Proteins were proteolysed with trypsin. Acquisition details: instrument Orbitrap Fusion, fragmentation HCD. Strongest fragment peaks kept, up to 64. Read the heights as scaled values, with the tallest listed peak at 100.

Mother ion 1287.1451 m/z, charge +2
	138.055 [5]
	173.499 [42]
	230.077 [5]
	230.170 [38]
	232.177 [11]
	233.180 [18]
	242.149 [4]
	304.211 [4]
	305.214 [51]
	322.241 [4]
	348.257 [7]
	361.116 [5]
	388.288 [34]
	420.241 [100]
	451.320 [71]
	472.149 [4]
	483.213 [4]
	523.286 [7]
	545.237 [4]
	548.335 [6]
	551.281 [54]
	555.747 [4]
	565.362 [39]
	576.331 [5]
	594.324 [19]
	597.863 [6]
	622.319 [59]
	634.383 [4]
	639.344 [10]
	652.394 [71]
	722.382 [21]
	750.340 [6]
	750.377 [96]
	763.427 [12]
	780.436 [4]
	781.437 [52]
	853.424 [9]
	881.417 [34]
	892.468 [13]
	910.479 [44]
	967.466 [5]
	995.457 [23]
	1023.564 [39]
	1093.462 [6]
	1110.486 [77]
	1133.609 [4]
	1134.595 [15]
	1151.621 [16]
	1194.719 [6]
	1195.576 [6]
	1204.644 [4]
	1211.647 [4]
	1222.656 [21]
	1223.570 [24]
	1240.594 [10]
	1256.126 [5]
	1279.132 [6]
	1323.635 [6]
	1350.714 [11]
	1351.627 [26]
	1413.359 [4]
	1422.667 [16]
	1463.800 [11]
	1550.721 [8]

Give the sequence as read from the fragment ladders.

The neutral mass calculated from the precursor m/z 1287.1451 and charge 2+ is 2572.276 Da.

y series | from C-terminus | start H2O + H+ (19.018):
y1 451.320: +432.302 = K(+304.21)
y2 565.362: +114.042 = N
y3 652.394: +87.032 = S
y4 781.437: +129.043 = E
y5 910.479: +129.042 = E
y6 1023.564: +113.085 = L/I
y7 1151.621: +128.057 = Q
y8 1222.656: +71.035 = A
y9 1350.714: +128.058 = Q
y10 1463.800: +113.086 = L/I
From: last y ion; to: whole peptide (MH+); difference: 1109.48 = residues left unassigned

With a proton (1.007) as the starting point, the b ladder from the N-terminus reads:
b1 420.241: +419.234 = D with the terminal +304.21
b2 551.281: +131.040 = M
b3 622.319: +71.038 = A
b4 750.377: +128.058 = Q
b5 881.417: +131.040 = M
b6 995.457: +114.040 = N
b7 1110.486: +115.029 = D
b8 1223.570: +113.084 = L/I
b9 1351.627: +128.057 = Q
b10 1422.667: +71.040 = A
b11 1550.721: +128.054 = Q

This spectrum was matched to (+304.21)-DMAQMNDLQAQLEESNK(+304.21), which has a computed mass of 2572.276 Da. These steps cannot tell L from I.

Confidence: 0.99
Peaks accounted for: 420.241: b1, 750.377: b4, 1110.486: b7, 652.394: y3, 451.320: y1, 622.319: b3, 551.281: b2, 781.437: y4, 305.214: cleaved tag, 910.479: y5, 1023.564: y6, 565.362: y2, 881.417: b5, 1351.627: b9, 1223.570: b8, 995.457: b6, 722.382: a4, 1222.656: y8, 594.324: a3, 1422.667: b10, 1151.621: y7, 1134.595: y7-17, 892.468: y5-18, 763.427: y4-18, 1350.714: y9, 1463.800: y10, 853.424: a5, 1550.721: b11, 523.286: a2, 1323.635: a9, 1195.576: a8, 548.335: y2-17, 1093.462: b7-17, 361.116: internal-MND, 967.466: a6, 230.077: internal-ND, 242.149: internal-LQ, 1204.644: y8-18, 634.383: y3-18, 1133.609: y7-18